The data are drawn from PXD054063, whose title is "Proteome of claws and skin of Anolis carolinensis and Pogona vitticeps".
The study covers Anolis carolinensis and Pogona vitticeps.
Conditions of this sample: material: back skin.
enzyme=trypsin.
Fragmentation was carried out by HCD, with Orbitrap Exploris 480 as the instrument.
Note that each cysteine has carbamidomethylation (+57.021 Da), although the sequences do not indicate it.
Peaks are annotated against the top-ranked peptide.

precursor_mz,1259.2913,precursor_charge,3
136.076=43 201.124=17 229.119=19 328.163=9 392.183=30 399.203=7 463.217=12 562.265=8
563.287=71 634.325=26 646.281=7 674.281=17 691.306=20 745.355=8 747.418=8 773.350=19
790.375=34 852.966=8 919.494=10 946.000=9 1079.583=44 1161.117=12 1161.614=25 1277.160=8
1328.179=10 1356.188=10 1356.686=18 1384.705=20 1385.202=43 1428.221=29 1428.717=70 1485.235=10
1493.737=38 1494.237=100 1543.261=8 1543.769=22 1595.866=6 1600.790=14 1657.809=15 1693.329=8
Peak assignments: 563.287 -> y5, 634.325 -> y6, 747.418 -> y7, 919.494 -> y9, 1161.614 -> y11, 852.966 -> y15^2+, 946.000 -> y17^2+, 1079.583 -> y20^2+, 1161.117 -> y21^2+, 1277.160 -> y23^2+, 1356.188 -> y25^2+, 1384.705 -> y26^2+, 1428.221 -> y27^2+, 1493.737 -> y28^2+, 1543.261 -> y29^2+, 229.119 -> b2, 392.183 -> b3, 463.217 -> b4, 691.306 -> b6, 790.375 -> b7, 1485.235 -> y28-17^2+, 674.281 -> b6-17, 773.350 -> b7-17, 201.124 -> a2, 328.163 -> internal-NNV, 399.203 -> internal-ANNV, 136.076 -> immonium Y, 1356.686 -> y25^2+ M+1, 1385.202 -> y26^2+ M+1, 1428.717 -> y27^2+ M+1, 1494.237 -> y28^2+ M+1, 1543.769 -> y29^2+ M+1
Hits:
1. DLYANNVMSGGTTMYPGIADRMQKEITALAPSTMK: 90%
Theoretical neutral mass: 3774.8089 Da
Precursor error: +11.4 ppm
Matched intensity: 91%
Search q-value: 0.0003
Species: Anolis carolinensis
Neutral mass: 3774.852 Da
Residues the ladder does not order: D1-L2, G11-T12, T13-M14, P16-I18, A19-D20, R21-K24, E25-I26, T27-A28, P31-K35